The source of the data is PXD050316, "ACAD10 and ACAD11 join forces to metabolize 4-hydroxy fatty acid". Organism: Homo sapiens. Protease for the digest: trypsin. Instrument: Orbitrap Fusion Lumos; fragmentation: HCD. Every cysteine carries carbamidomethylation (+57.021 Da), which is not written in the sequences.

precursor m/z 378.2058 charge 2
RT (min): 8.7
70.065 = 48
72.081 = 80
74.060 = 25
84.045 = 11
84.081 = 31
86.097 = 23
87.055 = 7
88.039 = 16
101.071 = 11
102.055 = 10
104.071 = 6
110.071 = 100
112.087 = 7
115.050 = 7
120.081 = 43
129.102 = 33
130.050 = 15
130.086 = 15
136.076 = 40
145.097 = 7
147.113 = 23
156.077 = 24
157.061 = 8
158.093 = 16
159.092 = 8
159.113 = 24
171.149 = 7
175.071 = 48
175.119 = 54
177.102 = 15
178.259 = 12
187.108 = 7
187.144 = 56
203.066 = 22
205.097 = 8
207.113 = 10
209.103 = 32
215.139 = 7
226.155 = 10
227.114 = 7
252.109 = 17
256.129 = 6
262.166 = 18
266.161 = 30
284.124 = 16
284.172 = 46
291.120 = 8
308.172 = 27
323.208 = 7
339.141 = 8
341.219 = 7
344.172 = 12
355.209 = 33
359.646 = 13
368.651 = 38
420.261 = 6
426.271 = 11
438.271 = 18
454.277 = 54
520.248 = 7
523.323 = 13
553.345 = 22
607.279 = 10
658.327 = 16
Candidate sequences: {"DSVVAHK": "99%"}
Elemental formula: C32H54N10O11; Calculated mass: 754.3974 Da; Error: -0.4 ppm; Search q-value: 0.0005; Protein: E3 ubiquitin-protein ligase ZFP91 (ZFP91, Q96JP5); Residues: 443-449; Organism: Homo sapiens
Ion assignments: V immonium (72.081); K-NH3 immonium (84.081); a1 (88.039); H immonium (110.071); y1-H2O (129.102); y1-NH3 (130.086); y1 (147.113); a2 (175.071); b2 (203.066); y2-H2O (266.161); b3-H2O (284.124); y2 (284.172); int(VAH) (308.172); y3 (355.209); y4 (454.277); y5 (553.345)